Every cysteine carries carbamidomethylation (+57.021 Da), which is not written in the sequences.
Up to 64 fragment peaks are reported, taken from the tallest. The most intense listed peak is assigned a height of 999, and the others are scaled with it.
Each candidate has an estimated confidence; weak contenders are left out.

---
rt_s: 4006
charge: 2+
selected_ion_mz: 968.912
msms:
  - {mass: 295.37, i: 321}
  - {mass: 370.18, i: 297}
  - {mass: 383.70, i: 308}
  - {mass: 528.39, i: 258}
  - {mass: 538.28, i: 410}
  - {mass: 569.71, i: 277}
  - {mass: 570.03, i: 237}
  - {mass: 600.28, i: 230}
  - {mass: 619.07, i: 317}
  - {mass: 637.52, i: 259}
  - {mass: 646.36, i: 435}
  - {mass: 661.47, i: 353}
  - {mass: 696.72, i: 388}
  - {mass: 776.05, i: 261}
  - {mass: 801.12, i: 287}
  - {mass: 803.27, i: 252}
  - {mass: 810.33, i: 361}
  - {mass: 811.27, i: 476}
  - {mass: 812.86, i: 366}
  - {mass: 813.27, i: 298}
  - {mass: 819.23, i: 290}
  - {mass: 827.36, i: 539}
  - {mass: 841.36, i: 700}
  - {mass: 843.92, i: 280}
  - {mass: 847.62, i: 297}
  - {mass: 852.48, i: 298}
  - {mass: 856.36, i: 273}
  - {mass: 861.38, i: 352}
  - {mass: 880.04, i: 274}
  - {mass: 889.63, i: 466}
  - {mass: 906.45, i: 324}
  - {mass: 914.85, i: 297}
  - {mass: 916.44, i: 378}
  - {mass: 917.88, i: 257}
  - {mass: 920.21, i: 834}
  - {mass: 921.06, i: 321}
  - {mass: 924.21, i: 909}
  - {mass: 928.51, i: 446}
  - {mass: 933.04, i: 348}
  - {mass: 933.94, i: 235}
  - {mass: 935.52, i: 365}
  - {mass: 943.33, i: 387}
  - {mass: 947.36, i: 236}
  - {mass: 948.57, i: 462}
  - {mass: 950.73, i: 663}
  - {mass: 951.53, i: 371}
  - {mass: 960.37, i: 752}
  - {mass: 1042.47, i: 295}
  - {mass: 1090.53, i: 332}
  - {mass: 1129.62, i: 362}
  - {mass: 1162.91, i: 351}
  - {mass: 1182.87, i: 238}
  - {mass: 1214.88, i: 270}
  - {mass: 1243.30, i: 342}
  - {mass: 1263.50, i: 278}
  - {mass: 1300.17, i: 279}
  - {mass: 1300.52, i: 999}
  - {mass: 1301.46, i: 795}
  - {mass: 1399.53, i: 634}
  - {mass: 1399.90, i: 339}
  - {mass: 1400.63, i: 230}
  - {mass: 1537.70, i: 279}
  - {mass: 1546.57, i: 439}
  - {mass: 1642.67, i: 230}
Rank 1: M(+15.99)SVGFVGNSTCM(+15.99)QEVMK
Chance of being right: 70%
Lower-ranked matches: M(+15.99)SVGFVGNSTCMQEVM(+15.99)K (20%)
The fragments leave the site open.
Protein: Tubulin beta chain (AB1Y20_017921, A0AB34JNV9)
Protein positions: 363-379
Species: Prymnesium parvum
Peak assignments (top candidate):
- 1042.47: y8+
- 1129.62: y9+
- 1243.30: y10+
- 1300.52: y11+
- 1399.53: y12+
- 1546.57: y13+
- 538.28: b5+
- 637.52: b6+
- 1642.67: b15-NH3+
- 1301.46: y11+ iso1

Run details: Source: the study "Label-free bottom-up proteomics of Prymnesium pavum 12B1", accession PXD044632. The specimen is from Prymnesium parvum. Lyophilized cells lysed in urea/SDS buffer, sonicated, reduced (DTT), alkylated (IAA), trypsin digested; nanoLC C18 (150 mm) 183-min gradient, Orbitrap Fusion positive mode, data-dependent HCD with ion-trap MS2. Sample details: strain: 12B1; material: lyophilized cell pellet; extract: tryptic peptides (urea/SDS lysate). Protease used: trypsin. Which instrument and fragmentation? Orbitrap Fusion and CID. Fragment m/z values are accurate only to about 0.5.